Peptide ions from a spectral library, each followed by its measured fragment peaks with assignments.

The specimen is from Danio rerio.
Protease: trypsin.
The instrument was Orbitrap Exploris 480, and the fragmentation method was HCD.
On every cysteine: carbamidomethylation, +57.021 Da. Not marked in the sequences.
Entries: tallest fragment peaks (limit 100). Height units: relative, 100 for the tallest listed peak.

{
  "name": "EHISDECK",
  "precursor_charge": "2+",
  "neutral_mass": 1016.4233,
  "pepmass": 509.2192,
  "mz": [110.071,113.071,115.087,129.102,130.087,131.082,133.043,136.062,138.067,141.102,143.082,143.118,147.113,156.077,159.077,166.063,169.098,175.119,176.082,186.124,204.134,209.104,221.104,223.156,239.115,240.136,244.166,248.162,249.098,251.152,253.131,254.126,258.146,262.131,267.109,271.087,273.157,280.141,283.141,283.178,289.133,299.080,301.187,307.144,326.183,337.171,362.184,363.201,373.155,380.195,388.220,418.175,426.257,436.188,438.188,444.699,445.283,473.247,473.702,477.238,478.228,479.275,491.245,491.710,494.936,500.208,500.727,500.774,545.242,546.236,551.211,564.243,576.285,577.296,582.253,623.281,638.244,642.321,655.329,663.670,673.335,687.375,693.284,706.316,711.302,716.344,738.309,744.387,747.429,748.419,751.330,761.361,816.407,843.439,851.511,858.454,870.459,875.367,880.402,890.412],
  "rel_int": [100,4,10,97,17,4,8,21,4,4,4,4,27,8,3,8,4,10,3,30,5,7,20,4,9,5,6,5,45,4,3,4,4,4,36,3,4,12,4,3,3,6,21,20,3,3,6,13,5,9,6,7,3,7,51,11,5,5,7,21,7,4,4,3,6,11,5,4,3,3,6,5,4,20,4,6,37,3,4,5,60,5,3,3,4,4,57,3,6,4,34,4,7,3,3,4,4,9,7,4],
  "ann": ["H immonium","","","y1-H2O","y1-NH3","","C(cam) immonium","","","","","","y1","","","","","","","","","","","","a2","","","","b2-H2O","","","","","","b2","","","","","","y2-H2O","","","y2","","","b3-H2O","","","b3","","y3-H2O","","y3","","y7++","","","","","","","","","","","","","","","y4","b5-H2O","","","b5","","y5","","","","","","b6-H2O","","b6","","","","","","y6","","","","","","","","",""]
}
Confidence: 99%

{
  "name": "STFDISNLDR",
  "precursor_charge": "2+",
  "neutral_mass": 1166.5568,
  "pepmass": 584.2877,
  "mz": [110.071,116.071,116.080,120.072,120.081,129.102,130.052,133.064,136.076,143.082,147.077,147.113,156.078,158.093,161.092,161.108,162.093,166.054,171.077,173.057,173.129,175.119,186.089,187.108,189.087,193.098,200.140,201.124,202.082,207.113,215.103,215.140,217.097,221.129,228.135,229.120,233.166,235.108,237.135,249.124,263.103,263.136,273.124,288.083,289.085,290.149,298.140,315.169,318.145,336.156,343.163,351.473,356.193,364.151,386.206,390.210,403.231,415.163,430.193,433.172,436.211,451.182,464.198,493.226,500.249,513.283,517.274,518.268,536.254,540.280,556.396,575.783,577.277,578.271,580.256,587.279,595.290,597.284,604.177,604.305,604.430,700.369,714.320,717.390,813.381,814.406,815.390,832.210,832.417,932.449,933.473,961.487,979.485],
  "rel_int": [5,29,2,1,91,3,2,2,9,21,3,1,2,2,35,2,3,2,9,1,2,25,2,2,31,2,6,7,2,21,1,2,4,9,7,3,2,12,4,3,19,2,3,3,3,8,2,2,13,2,5,2,4,9,2,2,6,2,2,6,3,16,3,2,4,2,18,3,2,7,2,2,4,3,2,6,9,2,2,100,3,2,3,68,2,5,3,3,90,3,2,3,70],
  "ann": ["","","","","F immonium","","","","","","","","","y1-NH3","a2","","a2 13C","","b2-H2O","","int. IS-CO","y1","","","b2","","int. NL-CO","int. IS","int. SN","","","","","int. TF-CO","int. NL","int. DI","","int. FD-CO","","int. TF","int. FD","","","","","y2","","int. ISN","b3-H2O","b3","int. NLD","","","int. TFD","y3-NH3","","y3","","int. DISN","b4-H2O","","b4","","","y4-NH3","","y4","","","","","","","","","y5-NH3","","","","y5","","y6-NH3","","y6","","y7-H2O","y7-NH3","","y7","","","","y8"]
}
Confidence: 99%

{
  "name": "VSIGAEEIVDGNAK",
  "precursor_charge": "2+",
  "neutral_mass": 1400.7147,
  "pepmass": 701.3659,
  "mz": [110.071,120.081,122.508,129.065,129.102,136.076,143.119,147.077,147.113,159.113,166.087,169.098,171.113,173.128,175.120,180.103,186.087,187.108,201.087,201.124,215.139,216.097,218.151,227.176,228.138,229.156,242.151,242.187,251.104,258.109,258.145,259.093,261.126,262.345,270.811,277.118,282.182,297.157,300.157,301.114,304.159,311.172,318.145,329.183,330.133,332.192,343.162,344.155,355.125,357.214,371.196,372.151,375.171,387.151,389.216,407.155,423.189,440.214,442.269,457.237,468.215,471.228,472.239,474.230,485.234,500.235,501.230,504.244,529.300,569.260,603.312,608.315,613.318,629.335,668.318,684.390,716.392,815.388,827.423,845.436,928.478,956.470,957.447,958.410,974.482,975.498,1045.511,1063.759,1084.523,1102.538,1141.594,1215.641,1216.623,1302.664],
  "rel_int": [5,7,4,4,9,8,4,5,9,13,4,4,10,24,3,6,20,27,6,14,4,5,5,4,4,9,7,4,11,17,11,3,5,3,3,4,11,8,8,17,4,8,3,17,5,5,8,4,8,6,10,73,5,8,28,3,6,10,4,13,5,5,4,3,28,11,4,37,4,6,44,6,4,7,5,4,32,11,8,41,11,10,4,6,44,14,24,3,8,100,8,16,6,10],
  "ann": ["","","","int. GA","y1-H2O","","int. IG-CO","","y1","a2","","b2-H2O","int. IG","","","","int. NA","b2","int. AE","y2-NH3","","","y2","","","","int. IGA","","","int. GAE","int. SIG","int. EE","","","","","b3-H2O","","","","","","","int. SIGA","int. AEE","y3","","","","b4","int. IGAE","","","int. GAEE","y4","","","","","","","","","","","","","y5","","","y6","y12++","","","b7-H2O","","y7","","y8-H2O","y8","","y9-H2O","y9-NH3","","y9","","y10","","y11-H2O","y11","","y12","","y13"]
}
Confidence: 99%